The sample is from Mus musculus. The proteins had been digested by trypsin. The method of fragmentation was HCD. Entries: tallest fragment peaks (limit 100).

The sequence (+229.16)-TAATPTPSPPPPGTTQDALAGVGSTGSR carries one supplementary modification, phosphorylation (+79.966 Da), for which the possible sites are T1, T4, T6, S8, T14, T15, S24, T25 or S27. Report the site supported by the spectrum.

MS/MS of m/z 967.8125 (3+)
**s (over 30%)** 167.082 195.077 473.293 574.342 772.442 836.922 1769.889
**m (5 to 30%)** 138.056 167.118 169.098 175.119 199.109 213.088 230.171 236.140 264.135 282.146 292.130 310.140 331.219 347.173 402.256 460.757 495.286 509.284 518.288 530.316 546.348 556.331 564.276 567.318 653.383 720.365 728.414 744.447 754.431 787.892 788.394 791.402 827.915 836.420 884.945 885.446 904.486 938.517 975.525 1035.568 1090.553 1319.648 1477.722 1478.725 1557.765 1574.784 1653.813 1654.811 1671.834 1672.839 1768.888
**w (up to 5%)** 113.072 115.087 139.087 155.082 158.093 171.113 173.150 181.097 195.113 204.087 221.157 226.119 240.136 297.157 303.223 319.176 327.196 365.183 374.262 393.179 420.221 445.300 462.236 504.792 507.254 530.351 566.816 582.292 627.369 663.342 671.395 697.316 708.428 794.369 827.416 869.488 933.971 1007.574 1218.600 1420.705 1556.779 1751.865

When tested against b6+ at 772.442 and b7+ at 869.488, the placement at S8 holds and the placement at T6 does not. Take b4+ at 574.342, b5+ at 671.395 and b6+ at 772.442: this evidence fits S8 and not T4. What is seen for y18++ at 836.420, y17+ at 1574.784 and y19+ at 1768.888 fits S8 and does not fit T14. It sits on S8: (+229.16)-TAATPTPS(+79.97)PPPPGTTQDALAGVGSTGSR.

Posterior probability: 99%
Interpreted peaks: internal PG = 155.082; y1-NH3+ = 158.093; internal PP-CO = 167.118; internal TP-CO = 171.113; y1+ = 175.119; internal TP-H2O = 181.097; internal PP = 195.113; internal TP = 199.109; cleaved tag = 230.171; a1+ = 303.223; y3+ = 319.176; b1+ = 331.219; a2+ = 374.262; b2+ = 402.256; y4+ = 420.221; a3+ = 445.300; b3+ = 473.293; y5+ = 507.254; a4+ = 546.348; b4-H2O+ = 556.331; y6+ = 564.276; b4+ = 574.342; internal PPGTTQ = 582.292; b5-H2O+ = 653.383; y7+ = 663.342; b5+ = 671.395; y8+ = 720.365; a6+ = 744.447; b6-H2O+ = 754.431; b6+ = 772.442; y17++ = 787.892; y17++ M+1 = 788.394; y9+ = 791.402; y18-H2O++ = 827.416; y18-NH3++ = 827.915; y18++ = 836.420; y18++ M+1 = 836.922; b7+ = 869.488; y19++ = 884.945; y19++ M+1 = 885.446; y10+ = 904.486; b8-H3PO4+ = 938.517; y11+ = 975.525; b9-H3PO4+ = 1035.568; y12+ = 1090.553; y13+ = 1218.600; y14+ = 1319.648; y15+ = 1420.705; y16+ = 1477.722; y16+ M+1 = 1478.725; y17-H2O+ = 1556.779; y17-NH3+ = 1557.765; y17+ = 1574.784; y18-H2O+ = 1653.813; y18-NH3+ = 1654.811; y18+ = 1671.834; y18+ M+1 = 1672.839; y19-NH3+ = 1751.865; y19+ = 1768.888; y19+ M+1 = 1769.889